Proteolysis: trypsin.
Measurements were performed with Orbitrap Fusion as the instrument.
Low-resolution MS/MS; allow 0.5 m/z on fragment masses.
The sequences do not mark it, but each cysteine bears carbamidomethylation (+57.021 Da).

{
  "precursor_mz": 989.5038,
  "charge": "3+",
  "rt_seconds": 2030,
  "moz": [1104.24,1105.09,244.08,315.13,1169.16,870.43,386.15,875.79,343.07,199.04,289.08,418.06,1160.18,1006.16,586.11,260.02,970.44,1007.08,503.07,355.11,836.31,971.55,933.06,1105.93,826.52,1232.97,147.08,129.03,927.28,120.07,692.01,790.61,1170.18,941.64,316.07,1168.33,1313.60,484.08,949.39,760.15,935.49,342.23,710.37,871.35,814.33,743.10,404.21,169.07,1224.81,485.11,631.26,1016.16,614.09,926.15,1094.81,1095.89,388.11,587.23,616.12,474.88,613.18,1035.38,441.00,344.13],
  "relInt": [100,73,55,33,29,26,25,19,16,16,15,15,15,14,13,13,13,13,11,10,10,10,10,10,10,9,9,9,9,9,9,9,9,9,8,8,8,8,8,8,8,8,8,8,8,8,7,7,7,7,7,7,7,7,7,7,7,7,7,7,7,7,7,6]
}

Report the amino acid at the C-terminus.
Lysine (K)

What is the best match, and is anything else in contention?
SGVVCQEPVASILEDSSCVLHLTVAPAK
Probability: 0.99
Could also be: n/a

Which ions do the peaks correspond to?
m/z 147.08: y1+
m/z 315.13: y3+
m/z 386.15: y4+
m/z 586.11: y6+
m/z 949.39: y9+
m/z 692.01: y13++
m/z 814.33: y15++
m/z 870.43: y16++
m/z 927.28: y17++
m/z 970.44: y18++
m/z 1006.16: y19++
m/z 1104.24: y21++
m/z 1168.33: y22++
m/z 941.64: y26+++
m/z 244.08: b3+
m/z 343.07: b4+
m/z 503.07: b5+
m/z 631.26: b6+
m/z 760.15: b7+
m/z 129.03: y1-H2O+
m/z 613.18: b6-H2O+
m/z 743.10: b7-NH3+
m/z 836.31: y8+ or b16++
m/z 587.23: y6+ isotope

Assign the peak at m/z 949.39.
m/z 949.39 is y9+: the last 9 residues (LHLTVAPAK), charge 1+.

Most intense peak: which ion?
m/z 1104.24 is y21++: the last 21 residues (PVASILEDSSCVLHLTVAPAK), charge 2+.

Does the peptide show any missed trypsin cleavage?
None present.